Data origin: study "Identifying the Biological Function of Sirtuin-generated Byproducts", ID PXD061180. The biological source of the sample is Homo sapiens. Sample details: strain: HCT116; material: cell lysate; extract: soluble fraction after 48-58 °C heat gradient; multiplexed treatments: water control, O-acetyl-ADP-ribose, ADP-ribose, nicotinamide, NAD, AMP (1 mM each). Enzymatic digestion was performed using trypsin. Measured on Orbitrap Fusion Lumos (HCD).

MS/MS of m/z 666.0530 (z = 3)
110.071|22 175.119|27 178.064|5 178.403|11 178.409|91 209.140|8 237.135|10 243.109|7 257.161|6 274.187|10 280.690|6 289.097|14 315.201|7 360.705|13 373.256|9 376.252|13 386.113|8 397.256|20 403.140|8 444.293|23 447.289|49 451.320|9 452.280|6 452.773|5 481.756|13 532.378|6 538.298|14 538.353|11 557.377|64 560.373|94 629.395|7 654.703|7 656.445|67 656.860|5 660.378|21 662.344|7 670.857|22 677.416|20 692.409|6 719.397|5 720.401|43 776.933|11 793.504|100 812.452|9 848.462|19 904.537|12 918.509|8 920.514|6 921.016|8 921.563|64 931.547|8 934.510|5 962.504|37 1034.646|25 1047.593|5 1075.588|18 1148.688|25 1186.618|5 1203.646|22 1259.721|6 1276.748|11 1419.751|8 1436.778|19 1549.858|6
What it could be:
- (tmtpro)-AAIC(cam)QNLQHVLAVVR [confident]
Molecular formula: C81[13C]7H151N25[15N]2O23S
Monoisotopic mass: 1995.1372 Da
Share of listed intensity explained: 78%
Backbone bonds with an ion: 14 of 14
Taxon: Homo sapiens
Precursor neutral mass: 1995.137 Da
Residues the ladder does not order: none
Peak labels:
110.071|22(imm H) 175.119|27(y1+) 178.064|5(unknown) 178.403|11(unknown) 178.409|91(unknown) 209.140|8(internal-HV-CO) 237.135|10(internal-HV) 243.109|7(internal-QN) 257.161|6(y2-NH3+) 274.187|10(y2+) 280.690|6(unknown) 289.097|14(internal-C(cam)Q) 315.201|7(unknown) 360.705|13(unknown) 373.256|9(y3+) 376.252|13(b1+) 386.113|8(unknown) 397.256|20(y7++) 403.140|8(internal-C(cam)QN) 444.293|23(y4+) 447.289|49(b2+) 451.320|9(unknown) 452.280|6(unknown) 452.773|5(y8-NH3++) 481.756|13(unknown) 532.378|6(a3+) 538.298|14(unknown) 538.353|11(unknown) 557.377|64(y5+) 560.373|94(b3+) 629.395|7(unknown) 654.703|7(unknown) 656.445|67(y6+) 656.860|5(unknown) 660.378|21(precursor-NH3+++) 662.344|7(b9-NH3++) 670.857|22(b9++) 677.416|20(unknown) 692.409|6(a4+) 719.397|5(unknown) 720.401|43(b4+) 776.933|11(b11++) 793.504|100(y7+) 812.452|9(b12++) 848.462|19(b5+) 904.537|12(y8-NH3+) 918.509|8(unknown) 920.514|6(unknown) 921.016|8(unknown) 921.563|64(y8+) 931.547|8(unknown) 934.510|5(a6+) 962.504|37(b6+) 1034.646|25(y9+) 1047.593|5(a7+) 1075.588|18(b7+) 1148.688|25(y10+) 1186.618|5(b8-NH3+) 1203.646|22(b8+) 1259.721|6(y11-NH3+) 1276.748|11(y11+) 1419.751|8(y12-NH3+) 1436.778|19(y12+) 1549.858|6(y13+)